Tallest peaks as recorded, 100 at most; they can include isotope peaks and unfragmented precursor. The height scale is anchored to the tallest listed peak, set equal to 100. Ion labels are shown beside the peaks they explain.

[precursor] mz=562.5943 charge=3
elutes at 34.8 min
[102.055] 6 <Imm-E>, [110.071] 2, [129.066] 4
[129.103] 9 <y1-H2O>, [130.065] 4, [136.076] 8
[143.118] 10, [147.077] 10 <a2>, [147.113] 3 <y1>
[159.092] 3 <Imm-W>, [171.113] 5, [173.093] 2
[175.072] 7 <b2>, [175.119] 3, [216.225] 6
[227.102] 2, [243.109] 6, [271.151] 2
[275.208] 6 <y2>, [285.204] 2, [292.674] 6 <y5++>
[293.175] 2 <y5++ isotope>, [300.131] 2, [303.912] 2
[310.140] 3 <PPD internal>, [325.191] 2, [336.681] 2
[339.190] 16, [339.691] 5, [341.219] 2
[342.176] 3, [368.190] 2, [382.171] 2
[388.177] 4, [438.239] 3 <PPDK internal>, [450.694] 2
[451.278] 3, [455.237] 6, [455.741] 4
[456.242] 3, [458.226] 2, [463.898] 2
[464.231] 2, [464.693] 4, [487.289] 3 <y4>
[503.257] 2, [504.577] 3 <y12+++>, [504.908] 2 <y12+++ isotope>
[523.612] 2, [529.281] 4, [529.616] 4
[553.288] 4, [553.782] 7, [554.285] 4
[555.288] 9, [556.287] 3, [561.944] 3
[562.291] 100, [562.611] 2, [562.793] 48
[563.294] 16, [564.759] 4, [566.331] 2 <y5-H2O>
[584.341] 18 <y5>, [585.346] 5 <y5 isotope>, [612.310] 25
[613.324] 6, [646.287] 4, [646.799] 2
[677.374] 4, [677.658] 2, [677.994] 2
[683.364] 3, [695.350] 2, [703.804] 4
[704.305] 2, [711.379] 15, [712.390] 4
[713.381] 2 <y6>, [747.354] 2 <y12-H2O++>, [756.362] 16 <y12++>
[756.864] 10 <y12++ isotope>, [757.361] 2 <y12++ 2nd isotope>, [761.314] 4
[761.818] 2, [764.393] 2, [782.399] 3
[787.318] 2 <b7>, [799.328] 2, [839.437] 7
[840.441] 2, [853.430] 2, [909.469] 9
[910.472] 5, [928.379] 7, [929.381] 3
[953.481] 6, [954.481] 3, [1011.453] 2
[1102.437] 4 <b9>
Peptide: SSPERN[Deamidated]DWEPPDKK 90%
Formula: C72H108N20O27
Calculated mass: 1684.7693 Da
Share of listed intensity explained: 21%
Cleavages seen: 7 of 13
From protein: Sorbin and SH3 domain containing 1 (Sorbs1, A0A286YCI8)
Taxon: Mus musculus
Neutral mass: 1684.761 Da

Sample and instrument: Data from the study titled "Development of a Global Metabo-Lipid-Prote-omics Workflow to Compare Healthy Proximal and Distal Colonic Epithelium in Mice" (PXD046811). Species of origin: Mus musculus. Recorded for this sample: genotype: wild type; health: healthy. Proteins were subjected to digestion with trypsin. MS2 spectra: HCD, acquired on Q Exactive HF-X.